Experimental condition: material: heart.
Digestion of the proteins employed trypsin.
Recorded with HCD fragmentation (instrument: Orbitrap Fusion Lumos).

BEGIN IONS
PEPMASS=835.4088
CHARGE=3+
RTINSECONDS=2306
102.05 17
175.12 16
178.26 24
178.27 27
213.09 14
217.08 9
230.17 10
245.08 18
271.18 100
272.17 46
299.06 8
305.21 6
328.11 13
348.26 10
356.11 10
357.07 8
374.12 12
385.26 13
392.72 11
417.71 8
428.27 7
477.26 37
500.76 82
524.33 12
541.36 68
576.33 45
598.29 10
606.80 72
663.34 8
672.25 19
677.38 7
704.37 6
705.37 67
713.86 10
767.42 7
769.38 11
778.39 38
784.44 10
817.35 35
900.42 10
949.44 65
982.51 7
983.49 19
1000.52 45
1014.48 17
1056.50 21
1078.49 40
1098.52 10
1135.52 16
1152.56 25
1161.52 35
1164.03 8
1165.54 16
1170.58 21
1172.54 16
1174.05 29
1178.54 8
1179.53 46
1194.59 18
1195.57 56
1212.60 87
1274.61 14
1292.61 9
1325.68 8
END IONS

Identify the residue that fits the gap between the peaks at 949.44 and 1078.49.
Peak-to-peak difference 129.05; matches glutamate (E), residue mass 129.04.

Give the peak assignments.
m/z 175.12: y1
m/z 272.17: y2
m/z 428.27: y3
m/z 541.36: y4
m/z 271.18: y4++
m/z 784.44: y6
m/z 392.72: y6++
m/z 1000.52: y8
m/z 500.76: y8++
m/z 1212.60: y10
m/z 606.80: y10++
m/z 1325.68: y11
m/z 663.34: y11++
m/z 713.86: y12++
m/z 778.39: y13++
m/z 900.42: y15++
m/z 1014.48: y17++
m/z 477.26: b2
m/z 576.33: b3
m/z 705.37: b4
m/z 949.44: b6
m/z 1078.49: b7
m/z 1179.53: b8
m/z 1292.61: b9
m/z 524.33: y4-NH3
m/z 767.42: y6-NH3
m/z 982.51: y8-H2O
m/z 983.49: y8-NH3
m/z 1098.52: y9-NH3
m/z 1194.59: y10-H2O
m/z 1195.57: y10-NH3
m/z 598.29: y10-NH3++
m/z 769.38: y13-H2O++
m/z 1161.52: b8-H2O
m/z 1274.61: b9-H2O
m/z 677.38: a4
m/z 213.09: int(PD)
m/z 217.08: int(SE)
m/z 245.08: int(ED)
m/z 356.11: int(EED-H2O)
m/z 374.12: int(EED)
m/z 672.25: int(PDSEQD)
m/z 102.05: imm. E
m/z 305.21: intact tag

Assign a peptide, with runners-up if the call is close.
[TMTpro]-GDVEEDETIPDSEQDIRPR
Estimated probability: 0.99